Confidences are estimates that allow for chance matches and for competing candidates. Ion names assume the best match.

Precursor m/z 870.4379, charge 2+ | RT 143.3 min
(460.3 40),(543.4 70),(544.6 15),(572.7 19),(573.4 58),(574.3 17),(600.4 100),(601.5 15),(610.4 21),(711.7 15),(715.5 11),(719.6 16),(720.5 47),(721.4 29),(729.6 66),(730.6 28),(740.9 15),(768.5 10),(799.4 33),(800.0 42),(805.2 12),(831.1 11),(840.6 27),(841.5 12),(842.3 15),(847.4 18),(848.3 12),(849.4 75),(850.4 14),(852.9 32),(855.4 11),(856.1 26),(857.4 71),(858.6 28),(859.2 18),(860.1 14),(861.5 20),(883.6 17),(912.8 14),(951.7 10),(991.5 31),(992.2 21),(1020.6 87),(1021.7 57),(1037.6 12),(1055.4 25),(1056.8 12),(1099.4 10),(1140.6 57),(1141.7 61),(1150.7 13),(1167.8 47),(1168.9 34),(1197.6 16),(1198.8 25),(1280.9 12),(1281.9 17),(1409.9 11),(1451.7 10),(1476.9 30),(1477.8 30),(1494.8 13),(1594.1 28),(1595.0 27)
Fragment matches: [(543.4, "y5"), (600.4, "y6 +G"), (729.6, "y7 +E"), (857.4, "y8 +Q"), (1020.6, "y9 +Y"), (1167.8, "y10 +F"), (1280.9, "y11 +L"), (1409.9, "y12 +E"), (799.4, "y14++ +GM"), (460.3, "b4"), (573.4, "b5 +L"), (720.5, "b6 +F"), (883.6, "b7 +Y"), (1140.6, "b9 +QE"), (1197.6, "b10 +G"), (1494.8, "b13 +PSI"), (840.6, "y8-NH3"), (861.5, "p-H2O++"), (544.6, "y5 isotope"), (574.3, "b5 isotope"), (601.5, "y6 isotope"), (721.4, "b6 isotope"), (730.6, "y7 isotope"), (841.5, "y8-NH3 isotope"), (858.6, "y8 isotope"), (1021.7, "y9 isotope"), (1168.9, "y10 isotope")]
Likeliest peptide: (+43.01)-VGMELFYQEGPSIVK (probable)
Modifications: carbamylation on the N-terminus | Chemical formula: C79H122N18O24S | Error: +0.7 ppm | Intensity explained: 57% | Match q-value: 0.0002

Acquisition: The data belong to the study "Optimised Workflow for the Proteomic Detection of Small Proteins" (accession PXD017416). This one is from Bacillus subtilis subsp. subtilis str. 168. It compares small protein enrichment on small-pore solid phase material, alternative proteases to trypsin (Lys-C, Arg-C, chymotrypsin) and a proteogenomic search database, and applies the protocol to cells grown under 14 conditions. Sample details: strain: 168 trp+; material: cells; extract: Lys-C digest; method: LTQ Orbitrap Elite, CID. Cleavage enzyme: trypsin. Fragmented using CID. MS2 resolution: low (0.5 m/z tolerance).